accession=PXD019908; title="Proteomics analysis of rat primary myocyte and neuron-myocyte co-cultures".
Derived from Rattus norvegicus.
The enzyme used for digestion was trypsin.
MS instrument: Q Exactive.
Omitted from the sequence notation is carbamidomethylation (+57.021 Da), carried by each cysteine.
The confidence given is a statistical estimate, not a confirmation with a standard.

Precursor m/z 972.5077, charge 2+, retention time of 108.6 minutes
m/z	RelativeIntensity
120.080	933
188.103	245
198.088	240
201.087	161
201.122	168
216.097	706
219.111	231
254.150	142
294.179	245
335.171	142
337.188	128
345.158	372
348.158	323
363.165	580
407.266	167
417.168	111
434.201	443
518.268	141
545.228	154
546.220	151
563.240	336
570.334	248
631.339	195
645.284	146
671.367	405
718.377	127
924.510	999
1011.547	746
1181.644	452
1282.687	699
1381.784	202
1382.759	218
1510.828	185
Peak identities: 294.179 y2, 407.266 y3, 570.334 y4, 671.367 y5, 924.510 y8, 1011.547 y9, 1181.644 y11, 1282.687 y12, 1381.784 y13, 1510.828 y14, 216.097 b2, 363.165 b3, 434.201 b4, 563.240 b5, 198.088 b2-18, 345.158 b3-18, 417.168 b4-17, 545.228 b5-18, 546.220 b5-17, 645.284 b6-17, 188.103 a2, 335.171 a3, 201.087 AE internal, 201.122 VT internal, 219.111 FA internal, 254.150 PGV internal, 631.339 PGVTYL internal, 120.080 Imm-F
Candidate sequences:
1. NTFAEVTGLSPGVTYLFK (confidence 99%)
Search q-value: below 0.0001; Organism: Rattus norvegicus